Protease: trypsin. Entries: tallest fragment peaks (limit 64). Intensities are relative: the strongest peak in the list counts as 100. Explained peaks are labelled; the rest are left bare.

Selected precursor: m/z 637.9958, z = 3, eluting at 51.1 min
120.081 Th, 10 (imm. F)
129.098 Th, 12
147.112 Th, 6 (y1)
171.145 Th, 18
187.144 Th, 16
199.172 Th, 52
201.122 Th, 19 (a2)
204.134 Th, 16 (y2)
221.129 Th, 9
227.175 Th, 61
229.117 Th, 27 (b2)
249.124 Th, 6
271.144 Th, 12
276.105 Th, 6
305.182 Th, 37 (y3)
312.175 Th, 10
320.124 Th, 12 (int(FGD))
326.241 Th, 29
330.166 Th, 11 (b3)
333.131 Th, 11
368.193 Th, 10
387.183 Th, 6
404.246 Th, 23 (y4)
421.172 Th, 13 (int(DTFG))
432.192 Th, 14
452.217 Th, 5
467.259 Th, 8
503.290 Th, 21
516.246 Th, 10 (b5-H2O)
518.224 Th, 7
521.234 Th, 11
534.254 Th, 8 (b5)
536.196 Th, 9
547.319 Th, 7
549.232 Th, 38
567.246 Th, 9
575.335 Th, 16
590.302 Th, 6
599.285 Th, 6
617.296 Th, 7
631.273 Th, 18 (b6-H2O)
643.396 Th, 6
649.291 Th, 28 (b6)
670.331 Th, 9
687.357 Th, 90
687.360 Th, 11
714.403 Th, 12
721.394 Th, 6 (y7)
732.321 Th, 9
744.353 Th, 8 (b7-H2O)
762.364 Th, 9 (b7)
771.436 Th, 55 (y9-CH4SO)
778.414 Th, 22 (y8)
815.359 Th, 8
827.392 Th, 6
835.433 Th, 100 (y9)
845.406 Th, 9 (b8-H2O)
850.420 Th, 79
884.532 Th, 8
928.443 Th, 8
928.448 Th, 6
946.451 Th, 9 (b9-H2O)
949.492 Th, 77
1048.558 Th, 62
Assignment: IDTFGDLTTIGGAM(+15.99)VVTGK
Reliability: very strong
Next best: -
Mods: oxidation on M14; Formula: C83H138N20O29S; Monoisotopic mass: 1910.9659 Da; Mass error: -0.2 ppm; Explained intensity: 36%; Bonds covered: 12 of 18; Neutral mass: 1910.966 Da; Stretches of unproven order: I1-D2, F4-G5, T8-I10, A13-V15
Likely also present: LLVVYPWTQR/2 at m/z 637.86, with b2 227.175, b3 326.241, y4 590.302, y5 687.357, y6 850.420, y7 949.492, y8 1048.558